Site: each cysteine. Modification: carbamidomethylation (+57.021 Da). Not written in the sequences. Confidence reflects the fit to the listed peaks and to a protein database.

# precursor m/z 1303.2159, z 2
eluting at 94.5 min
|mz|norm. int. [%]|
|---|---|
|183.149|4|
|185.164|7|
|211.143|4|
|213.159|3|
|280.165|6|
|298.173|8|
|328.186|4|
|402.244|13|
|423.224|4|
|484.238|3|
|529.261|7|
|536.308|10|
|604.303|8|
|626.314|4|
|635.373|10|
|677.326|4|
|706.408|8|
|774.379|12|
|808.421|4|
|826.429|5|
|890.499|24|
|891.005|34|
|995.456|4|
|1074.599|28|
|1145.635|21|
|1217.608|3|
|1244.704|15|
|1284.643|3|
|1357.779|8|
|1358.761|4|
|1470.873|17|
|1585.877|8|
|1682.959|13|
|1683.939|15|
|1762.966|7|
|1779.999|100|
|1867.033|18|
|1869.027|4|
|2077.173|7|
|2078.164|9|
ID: VIDSNPLSPPDLIVAPFLLSDINR (99%)
Molecular formula: C119H193N29O36
Monoisotopic mass: 2604.4163 Da
Precursor error: +0.4 ppm
Share of listed intensity explained: 84%
Backbone bonds with an ion: 15 of 23
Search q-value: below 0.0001
Organism: Phaeodactylum tricornutum
Fragment assignments: int(PL-CO) at 183.149 | a2 at 185.164 | int(PL) at 211.143 | b2 at 213.159 | b3 at 328.186 | y3 at 402.244 | int(PPDL) at 423.224 | b5 at 529.261 | int(PPDLI) at 536.308 | y5 at 604.303 | b6 at 626.314 | int(PPDLIV) at 635.373 | b8-H2O at 808.421 | b8 at 826.429 | y16 2+ at 890.499 | y16 2+ 13C at 891.005 | y9 at 1074.599 | y10 at 1145.635 | y11 at 1244.704 | y12 at 1357.779 | y13 at 1470.873 | y14 at 1585.877 | y15 at 1682.959 | y16-NH3 at 1762.966 | y16 at 1779.999 | y17 at 1867.033 | y19 at 2077.173 | y19 13C at 2078.164

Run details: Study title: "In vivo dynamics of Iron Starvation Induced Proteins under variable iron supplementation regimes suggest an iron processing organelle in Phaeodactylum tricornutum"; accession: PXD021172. The sample material stems from Phaeodactylum tricornutum. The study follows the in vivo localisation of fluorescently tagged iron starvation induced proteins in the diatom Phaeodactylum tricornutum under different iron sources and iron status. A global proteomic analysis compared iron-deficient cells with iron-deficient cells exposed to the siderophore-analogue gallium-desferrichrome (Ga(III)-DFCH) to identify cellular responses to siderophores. Conditions of this sample: material: cells. Proteolytic enzyme: trypsin. For these measurements the instrument was Q Exactive Plus.